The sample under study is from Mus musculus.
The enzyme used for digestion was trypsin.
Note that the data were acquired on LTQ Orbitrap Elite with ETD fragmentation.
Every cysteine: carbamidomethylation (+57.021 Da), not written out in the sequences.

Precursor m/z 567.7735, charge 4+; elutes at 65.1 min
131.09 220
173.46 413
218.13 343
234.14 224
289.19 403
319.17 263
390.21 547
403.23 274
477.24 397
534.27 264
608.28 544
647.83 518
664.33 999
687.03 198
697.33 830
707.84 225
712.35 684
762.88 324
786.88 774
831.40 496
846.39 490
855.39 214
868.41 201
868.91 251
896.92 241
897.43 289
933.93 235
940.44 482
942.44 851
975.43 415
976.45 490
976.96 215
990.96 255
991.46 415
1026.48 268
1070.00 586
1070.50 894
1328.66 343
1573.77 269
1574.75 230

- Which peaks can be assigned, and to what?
  * 234.14 = y2
* 131.09 = z1
* 218.13 = z2
* 319.17 = z3
* 390.21 = z4
* 477.24 = z5
* 608.28 = z6
* 846.39 = z8
* 975.43 = z9
* 664.33 = z12(2+)
* 707.84 = z13(2+)
* 786.88 = z15(2+)
* 868.41 = z16(2+)
* 933.93 = z17(2+)
* 990.96 = z18(2+)
* 289.19 = c3
* 403.23 = c4
* 534.27 = c5
* 697.33 = c6
* 855.39 = c8
* 942.44 = c9
* 647.83 = c12(2+)
* 712.35 = c13(2+)
* 762.88 = c14(2+)
* 831.40 = c15(2+)
* 940.44 = c17(2+)
* 1026.48 = c19(2+)
* 1070.00 = c20(2+)
* 1328.66 = z12+H
* 1573.77 = z15+H
* 868.91 = z16(2+) isotope
* 991.46 = z18(2+) isotope
* 1070.50 = c20(2+) isotope

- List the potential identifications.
  LGTNMYSASRPVETHMSATSK (99%)

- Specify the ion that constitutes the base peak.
  For m/z 664.33, the assignment is z12(2+): the last 12 residues (RPVETHMSATSK), charge 2+.